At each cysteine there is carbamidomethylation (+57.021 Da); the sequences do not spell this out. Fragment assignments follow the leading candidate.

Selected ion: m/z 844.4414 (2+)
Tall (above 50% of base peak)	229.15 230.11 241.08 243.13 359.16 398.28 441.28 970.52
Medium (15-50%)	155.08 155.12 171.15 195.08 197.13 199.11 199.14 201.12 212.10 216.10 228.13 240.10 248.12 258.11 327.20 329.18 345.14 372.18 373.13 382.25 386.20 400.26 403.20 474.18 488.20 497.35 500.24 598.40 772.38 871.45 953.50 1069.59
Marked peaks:
  199.14 b2 +VV
  398.28 b4 +KA
  497.35 b5 +V
  598.40 b6 +T
  970.52 b9 +NEE
  1069.59 b10 +V
  243.13 y2-18
  372.18 y3-18
  500.24 y4-18
  953.50 b9-17
  171.15 a2
  329.18 internal-VTQ
  345.14 internal-TNE
  359.16 internal-TQE
  373.13 internal-NEE
  386.20 internal-AVTN
  400.26 internal-KAVT
  474.18 internal-TNEE
  488.20 internal-TQEE
Rank 1: VVKAVTNEEVTQEEL (prob. 0.90)
Molecular formula: C72H122N18O28
Explained intensity: 47%
Cleavages seen: 6 of 14
Protein match: Propionyl-CoA carboxylase beta chain, mitochondrial (pccb-1, Q20676)
Species: Caenorhabditis elegans
Neutral mass: 1686.868 Da
Termini: one end was not made by the enzyme

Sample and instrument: Derived from Caenorhabditis elegans. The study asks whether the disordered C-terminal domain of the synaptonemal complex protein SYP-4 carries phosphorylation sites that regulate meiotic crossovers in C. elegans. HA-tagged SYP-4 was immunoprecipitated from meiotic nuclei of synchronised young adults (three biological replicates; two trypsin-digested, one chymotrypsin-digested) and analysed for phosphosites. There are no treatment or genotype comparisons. Sample conditions: strain: syp-4::ha(ie29); gfp::cosa-1(meIs8); genotype: HA-tagged SYP-4, GFP-tagged COSA-1; material: meiotic nuclei from germline; time: young adult (48 hours after L1); medium: peptone-enriched nematode growth medium with E. coli OP50; treatment: bait: anti-HA antibody (SYP-4::HA); extract: anti-HA immunoprecipitation, in-gel digestion. Proteolytic enzyme: chymotrypsin.